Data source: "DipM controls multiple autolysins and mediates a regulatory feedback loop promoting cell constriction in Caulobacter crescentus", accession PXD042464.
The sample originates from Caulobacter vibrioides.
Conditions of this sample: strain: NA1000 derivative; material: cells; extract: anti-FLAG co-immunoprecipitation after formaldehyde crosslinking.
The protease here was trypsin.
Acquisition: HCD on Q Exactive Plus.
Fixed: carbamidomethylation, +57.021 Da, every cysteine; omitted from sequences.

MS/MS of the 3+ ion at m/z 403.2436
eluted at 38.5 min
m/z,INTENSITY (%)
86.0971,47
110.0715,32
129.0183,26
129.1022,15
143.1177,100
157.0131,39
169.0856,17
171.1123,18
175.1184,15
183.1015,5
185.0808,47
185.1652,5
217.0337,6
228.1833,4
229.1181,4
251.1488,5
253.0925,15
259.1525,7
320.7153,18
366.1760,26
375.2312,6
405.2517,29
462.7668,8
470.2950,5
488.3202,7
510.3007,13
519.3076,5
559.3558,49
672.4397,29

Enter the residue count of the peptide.
Number of residues: 11.

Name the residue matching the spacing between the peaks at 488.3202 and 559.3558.
The gap equals 71.0356 and corresponds to alanine (A), which has a residue mass of 71.0371.

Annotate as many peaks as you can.
y1 +R	175.1184
y3 +TV	375.2312
y4 +L	488.3202
y5 +A	559.3558
y6 +L	672.4397
y7^2+ +H	405.2517
y8^2+ +D	462.7668
y9^2+ +I	519.3076
b2 +AV	171.1123
y9-H2O^2+	510.3007
a2	143.1177
int ID	229.1181
int HL	251.1488
int DH	253.0925
int IDH	366.1760
imm. L/I	86.0971
imm. H	110.0715

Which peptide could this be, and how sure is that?
1) AVIDHLALTVR [99%]

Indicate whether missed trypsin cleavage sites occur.
No missed cleavages.

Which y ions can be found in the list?
y1, y3, y4, y5, y6, y7, y8 and y9.

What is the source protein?
ABC transporter, ATP-binding protein (CCNA_01586, A0A0H3C8C0), residues 20 to 30.